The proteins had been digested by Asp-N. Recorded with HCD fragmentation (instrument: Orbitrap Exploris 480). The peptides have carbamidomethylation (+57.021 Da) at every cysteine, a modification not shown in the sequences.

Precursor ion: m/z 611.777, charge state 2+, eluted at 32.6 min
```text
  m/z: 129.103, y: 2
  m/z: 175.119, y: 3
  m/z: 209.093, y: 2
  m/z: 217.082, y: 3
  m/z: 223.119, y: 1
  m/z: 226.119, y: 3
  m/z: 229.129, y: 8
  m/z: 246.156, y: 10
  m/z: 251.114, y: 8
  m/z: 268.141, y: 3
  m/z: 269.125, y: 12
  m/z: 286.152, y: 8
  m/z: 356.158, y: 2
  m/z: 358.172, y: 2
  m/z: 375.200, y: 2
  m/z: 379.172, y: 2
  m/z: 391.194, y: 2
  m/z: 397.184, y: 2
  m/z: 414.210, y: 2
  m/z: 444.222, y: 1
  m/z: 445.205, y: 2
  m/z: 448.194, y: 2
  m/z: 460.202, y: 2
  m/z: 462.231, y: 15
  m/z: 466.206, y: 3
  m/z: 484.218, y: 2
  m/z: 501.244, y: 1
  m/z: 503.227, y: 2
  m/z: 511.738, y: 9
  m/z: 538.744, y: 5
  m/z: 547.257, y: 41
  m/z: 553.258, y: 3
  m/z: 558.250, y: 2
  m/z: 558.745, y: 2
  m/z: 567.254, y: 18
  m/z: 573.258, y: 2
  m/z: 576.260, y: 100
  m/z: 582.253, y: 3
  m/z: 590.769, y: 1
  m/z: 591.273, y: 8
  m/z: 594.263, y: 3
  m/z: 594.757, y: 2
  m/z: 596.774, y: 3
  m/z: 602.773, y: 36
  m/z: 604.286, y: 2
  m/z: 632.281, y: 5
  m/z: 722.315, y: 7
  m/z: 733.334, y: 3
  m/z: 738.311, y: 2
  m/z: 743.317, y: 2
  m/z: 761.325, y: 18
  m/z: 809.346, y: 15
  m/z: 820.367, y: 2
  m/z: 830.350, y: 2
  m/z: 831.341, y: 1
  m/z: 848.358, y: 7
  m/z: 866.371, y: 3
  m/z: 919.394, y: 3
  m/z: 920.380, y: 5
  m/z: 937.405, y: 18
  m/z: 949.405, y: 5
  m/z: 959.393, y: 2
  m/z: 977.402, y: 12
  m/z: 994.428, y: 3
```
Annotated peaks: 217.082 -> ES internal, 229.129 -> y2-NH3, 246.156 -> y2, 268.141 -> b2-H2O, 269.125 -> b2-NH3, 286.152 -> b2, 358.172 -> y3-NH3, 375.200 -> y3, 397.184 -> b3-NH3, 414.210 -> b3, 444.222 -> y4-H2O, 445.205 -> y4-NH3, 460.202 -> y8-H2O++, 462.231 -> y4, 484.218 -> b4-NH3, 501.244 -> b4, 538.744 -> y9-NH3++, 547.257 -> y9++, 558.250 -> b9-H2O++, 558.745 -> b9-NH3++, 567.254 -> b9++, 573.258 -> y5-H2O, 591.273 -> y5, 602.773 -> precursor-H2O++, 604.286 -> a5, 632.281 -> b5, 722.315 -> y6, 733.334 -> a6, 743.317 -> b6-H2O, 761.325 -> b6, 809.346 -> y7, 820.367 -> a7, 830.350 -> b7-H2O, 848.358 -> b7, 919.394 -> y8-H2O, 920.380 -> y8-NH3, 937.405 -> y8, 949.405 -> a8, 959.393 -> b8-H2O, 977.402 -> b8
What it could be:
* ERQSMESERA | firm
Mods: none | Elemental formula: C46H79N17O20S | Calculated mass: 1221.5408 Da | Intensity explained: 64% | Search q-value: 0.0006 | Stretches of unproven order: none